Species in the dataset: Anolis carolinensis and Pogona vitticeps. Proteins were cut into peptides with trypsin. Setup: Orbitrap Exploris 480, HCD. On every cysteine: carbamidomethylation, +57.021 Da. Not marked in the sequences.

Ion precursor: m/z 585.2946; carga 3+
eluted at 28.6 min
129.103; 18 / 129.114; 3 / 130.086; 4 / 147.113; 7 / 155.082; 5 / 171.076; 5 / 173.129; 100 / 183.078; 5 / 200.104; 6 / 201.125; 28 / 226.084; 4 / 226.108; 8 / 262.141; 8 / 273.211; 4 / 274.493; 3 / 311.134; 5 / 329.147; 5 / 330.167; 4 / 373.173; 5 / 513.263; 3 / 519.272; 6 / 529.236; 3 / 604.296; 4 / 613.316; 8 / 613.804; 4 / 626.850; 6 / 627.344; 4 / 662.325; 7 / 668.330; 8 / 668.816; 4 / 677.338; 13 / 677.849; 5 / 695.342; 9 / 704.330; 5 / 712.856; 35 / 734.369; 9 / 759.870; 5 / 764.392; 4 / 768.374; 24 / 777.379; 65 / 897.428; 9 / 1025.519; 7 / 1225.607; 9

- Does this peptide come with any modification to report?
  No, nothing to report.

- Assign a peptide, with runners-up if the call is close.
  * SLEAQAEKYSQKEDK (99%)

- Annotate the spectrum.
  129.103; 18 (y1-H2O+) / 129.114; 3 (?) / 130.086; 4 (y1-NH3+) / 147.113; 7 (y1+) / 155.082; 5 (?) / 171.076; 5 (?) / 173.129; 100 (a2+) / 183.078; 5 (?) / 200.104; 6 (int(AQ)) / 201.125; 28 (b2+) / 226.084; 4 (?) / 226.108; 8 (?) / 262.141; 8 (y2+) / 273.211; 4 (?) / 274.493; 3 (?) / 311.134; 5 (int(EAQ-H2O)) / 329.147; 5 (int(EAQ)) / 330.167; 4 (b3+) / 373.173; 5 (y3-H2O+) / 513.263; 3 (y8++) / 519.272; 6 (y4+) / 529.236; 3 (?) / 604.296; 4 (y10-H2O++) / 613.316; 8 (y10++) / 613.804; 4 (?) / 626.850; 6 (?) / 627.344; 4 (?) / 662.325; 7 (?) / 668.330; 8 (y11-H2O++) / 668.816; 4 (y11-NH3++) / 677.338; 13 (y11++) / 677.849; 5 (?) / 695.342; 9 (?) / 704.330; 5 (y12-NH3++) / 712.856; 35 (y12++) / 734.369; 9 (y6+) / 759.870; 5 (?) / 764.392; 4 (?) / 768.374; 24 (y13-H2O++) / 777.379; 65 (y13++) / 897.428; 9 (y7+) / 1025.519; 7 (y8+) / 1225.607; 9 (y10+)

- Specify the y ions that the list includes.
  y1, y2, y4, y6, y7, y8, y10, y11, y12 and y13.

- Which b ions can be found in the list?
  b2 and b3.